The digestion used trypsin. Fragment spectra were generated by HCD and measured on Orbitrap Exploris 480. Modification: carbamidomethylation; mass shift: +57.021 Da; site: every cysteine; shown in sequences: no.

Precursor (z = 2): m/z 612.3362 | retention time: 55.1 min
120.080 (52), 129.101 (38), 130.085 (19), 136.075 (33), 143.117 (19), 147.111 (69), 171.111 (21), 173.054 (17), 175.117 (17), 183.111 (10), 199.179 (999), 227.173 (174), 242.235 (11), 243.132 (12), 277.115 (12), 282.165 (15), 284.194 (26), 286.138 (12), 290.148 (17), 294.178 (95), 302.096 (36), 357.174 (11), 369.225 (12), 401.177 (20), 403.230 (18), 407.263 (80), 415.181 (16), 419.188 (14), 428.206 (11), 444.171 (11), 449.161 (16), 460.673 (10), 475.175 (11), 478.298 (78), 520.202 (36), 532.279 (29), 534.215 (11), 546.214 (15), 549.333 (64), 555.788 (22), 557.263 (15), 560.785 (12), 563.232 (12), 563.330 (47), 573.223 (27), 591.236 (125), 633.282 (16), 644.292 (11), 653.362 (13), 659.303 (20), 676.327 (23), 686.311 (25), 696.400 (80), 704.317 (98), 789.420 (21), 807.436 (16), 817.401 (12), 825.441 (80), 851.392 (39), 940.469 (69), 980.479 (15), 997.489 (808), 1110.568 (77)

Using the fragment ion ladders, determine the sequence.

The 2+ precursor ion, m/z 612.3362, has neutral mass 1222.658 Da.

The y series goes from the C-terminus, and its starting value is water plus a proton (19.018):
y1 147.111: +128.093 = K
y2 294.178: +147.067 = F
y3 407.263: +113.085 = L/I
y4 478.298: +71.035 = A
y5 549.333: +71.035 = A
y6 696.400: +147.067 = F
y7 825.441: +129.041 = E
y8 940.469: +115.028 = D
y9 997.489: +57.020 = G
y10 1110.568: +113.079 = L/I
Difference between MH+ and the last y ion: 113.10 = L/I

b series | from N-terminus | start H+ (1.007):
b2 227.173: +226.166 = perhaps L/I + L/I
b3 284.194: +57.021 = G
b? 817.401: +533.207 = a gap that this step does not resolve
Whole peptide (MH+, less water) minus the last b ion: 388.25 = a gap that this step does not resolve

matched_peptide = LIGDEFAALFK; calculated_mass = 1222.660 Da. The steps do not tell L from I, so the letters chosen there are not shown by the ladders.

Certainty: 0.99
Identified fragments: 199.179: a(2), 997.489: y(9), 227.173: b(2), 294.178: y(2), 407.263: y(3), 825.441: y(7), 696.400: y(6), 478.298: y(4), 1110.568: y(10), 940.469: y(8), 147.111: y(1), 549.333: y(5), 120.080: imm F, 129.101: y(1)-H2O, 302.096: internal GDE, 284.194: b(3), 555.788: y(10)^2+, 171.111: internal IG, 130.085: y(1)-NH3, 143.117: internal IG-CO, 403.230: internal FAAL, 290.148: internal FAA, 173.054: internal GD, 449.161: internal GDEF, 415.181: internal IGDE, 807.436: y(7)-H2O, 419.188: internal EFAA, 817.401: b(8), 286.138: internal IGD, 277.115: internal EF